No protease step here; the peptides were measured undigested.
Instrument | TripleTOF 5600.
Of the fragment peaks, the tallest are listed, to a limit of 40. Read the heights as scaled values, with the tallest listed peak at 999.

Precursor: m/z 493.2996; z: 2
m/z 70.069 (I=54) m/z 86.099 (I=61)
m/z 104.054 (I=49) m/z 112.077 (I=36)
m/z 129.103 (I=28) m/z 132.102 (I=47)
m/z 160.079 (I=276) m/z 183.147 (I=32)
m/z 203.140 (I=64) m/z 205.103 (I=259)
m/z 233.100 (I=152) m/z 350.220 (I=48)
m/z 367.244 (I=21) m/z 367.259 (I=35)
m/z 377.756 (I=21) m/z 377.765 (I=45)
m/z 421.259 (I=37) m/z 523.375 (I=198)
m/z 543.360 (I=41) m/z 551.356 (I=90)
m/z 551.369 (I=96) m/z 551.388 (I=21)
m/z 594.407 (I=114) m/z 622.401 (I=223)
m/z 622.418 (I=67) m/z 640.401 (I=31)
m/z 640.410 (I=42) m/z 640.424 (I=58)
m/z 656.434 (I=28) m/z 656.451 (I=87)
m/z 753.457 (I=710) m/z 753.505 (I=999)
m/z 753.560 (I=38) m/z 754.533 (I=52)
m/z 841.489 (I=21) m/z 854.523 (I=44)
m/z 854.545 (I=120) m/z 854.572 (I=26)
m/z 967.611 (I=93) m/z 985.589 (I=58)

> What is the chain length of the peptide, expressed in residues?
Residue count: 9.

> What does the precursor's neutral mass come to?
By the relation M = (m/z − 1.00728) × 2, M is 984.585 Da.

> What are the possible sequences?
MTPLRALAL [very high, 99%]

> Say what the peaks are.
| m/z | ion |
|---|---|
| 86.099 | imm(L/I) |
| 104.054 | imm(M) |
| 132.102 | y1 |
| 203.140 | y2 |
| 205.103 | a2 |
| 233.100 | b2 |
| 367.244 | internal PLR |
| 543.360 | y5 |
| 551.369 | internal PLRAL |
| 656.451 | y6 |
| 753.505 | y7 |
| 854.545 | y8 |
| 985.589 | parent |

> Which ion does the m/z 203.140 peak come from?
Identity of m/z 203.140: y2 - the last 2 residues (AL), charge 1+.

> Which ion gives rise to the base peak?
It is y7 at m/z 753.505: the last 7 residues (PLRALAL), charge 1+.

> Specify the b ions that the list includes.
b2.